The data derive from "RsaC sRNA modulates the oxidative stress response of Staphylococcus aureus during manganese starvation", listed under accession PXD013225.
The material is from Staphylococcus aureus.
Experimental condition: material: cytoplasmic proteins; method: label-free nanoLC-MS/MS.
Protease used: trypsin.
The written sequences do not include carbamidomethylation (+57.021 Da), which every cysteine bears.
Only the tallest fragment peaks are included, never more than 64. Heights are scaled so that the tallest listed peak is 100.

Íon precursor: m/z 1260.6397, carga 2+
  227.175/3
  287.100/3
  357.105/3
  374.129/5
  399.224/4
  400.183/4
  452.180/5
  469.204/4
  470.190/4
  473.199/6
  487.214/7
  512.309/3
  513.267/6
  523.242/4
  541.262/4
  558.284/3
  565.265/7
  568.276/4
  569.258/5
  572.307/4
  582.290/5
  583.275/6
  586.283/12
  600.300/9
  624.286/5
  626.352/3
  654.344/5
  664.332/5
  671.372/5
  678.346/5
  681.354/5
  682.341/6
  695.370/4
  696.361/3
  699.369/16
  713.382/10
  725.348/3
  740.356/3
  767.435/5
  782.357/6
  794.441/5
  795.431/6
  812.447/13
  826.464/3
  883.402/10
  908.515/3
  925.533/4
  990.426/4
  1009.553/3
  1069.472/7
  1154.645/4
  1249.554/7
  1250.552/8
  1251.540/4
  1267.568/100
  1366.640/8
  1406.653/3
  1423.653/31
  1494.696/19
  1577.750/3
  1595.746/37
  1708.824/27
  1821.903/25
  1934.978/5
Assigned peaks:
523.242  y4
624.286  y5
782.357  y7
883.402  y8
1069.472  y10
1267.568  y12
1366.640  y13
1423.653  y14
1494.696  y15
1595.746  y16
1708.824  y17
1821.903  y18
1934.978  y19
473.199  b5
586.283  b6
699.369  b7
812.447  b8
925.533  b9
1154.645  b12
1249.554  y12-18
1250.552  y12-17
1406.653  y14-17
1577.750  y16-18
568.276  b6-18
569.258  b6-17
681.354  b7-18
682.341  b7-17
794.441  b8-18
795.431  b8-17
908.515  b9-17
1009.553  b10-17
671.372  a7
227.175  internal LI
287.100  internal NGD
374.129  internal SNGD
399.224  internal GDLI
400.183  internal NGDL
Peptide call: VSNGDLIIITAGVPTGETGTTNMMK
Match confidence: 99%
Mass error: +1.5 ppm
Bond coverage: 14 of 24
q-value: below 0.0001
Protein match: Pyruvate kinase (pyk, Q99TG5)
Location: 444-468
Species: Staphylococcus aureus
Observed mass: 2519.265 Da